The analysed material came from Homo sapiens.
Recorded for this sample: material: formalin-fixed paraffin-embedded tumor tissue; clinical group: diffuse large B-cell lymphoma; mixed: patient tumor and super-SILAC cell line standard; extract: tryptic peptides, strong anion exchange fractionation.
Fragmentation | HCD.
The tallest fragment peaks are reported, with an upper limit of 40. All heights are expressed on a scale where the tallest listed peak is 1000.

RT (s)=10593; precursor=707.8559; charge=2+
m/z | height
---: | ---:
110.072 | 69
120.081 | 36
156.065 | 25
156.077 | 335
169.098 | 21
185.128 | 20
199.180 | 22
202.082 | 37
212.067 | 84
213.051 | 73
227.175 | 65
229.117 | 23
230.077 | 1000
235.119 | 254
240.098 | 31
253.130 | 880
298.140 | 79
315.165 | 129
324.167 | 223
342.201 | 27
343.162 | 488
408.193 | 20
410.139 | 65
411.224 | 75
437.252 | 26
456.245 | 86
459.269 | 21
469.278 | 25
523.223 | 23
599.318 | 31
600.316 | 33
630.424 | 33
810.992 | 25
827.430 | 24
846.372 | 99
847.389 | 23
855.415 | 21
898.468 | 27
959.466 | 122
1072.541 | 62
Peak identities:
ion	m/z
imm(H)	110.072
y1+	156.077
int. AP	169.098
int. LA	185.128
int. LL-CO	199.180
a2+	202.082
b2-H2O+	212.067
b2-NH3+	213.051
int. LL	227.175
int. LD	229.117
b2+	230.077
y2-H2O+	235.119
y2+	253.130
a3+	315.165
y3+	324.167
int. LLD	342.201
b3+	343.162
int. MYL	408.193
int. DMY	410.139
y4+	437.252
b4+	456.245
int. LDMY	523.223
y5+	600.316
y8+	959.466
y9+	1072.541
Possible sequences:
1. DNLLLDMYLAPH, almost certain
Modifications: none
Elemental formula: C64H99N15O19S
Calculated monoisotopic mass: 1413.6962 Da
Mass error: +0.7 ppm
Intensity explained: 88%
Source protein: COP9 signalosome complex subunit 1 (GPS1, Q13098)
Residues: 350-361
Measured neutral mass: 1413.697 Da
Order not shown by the fragments: D1-N2, L5-M7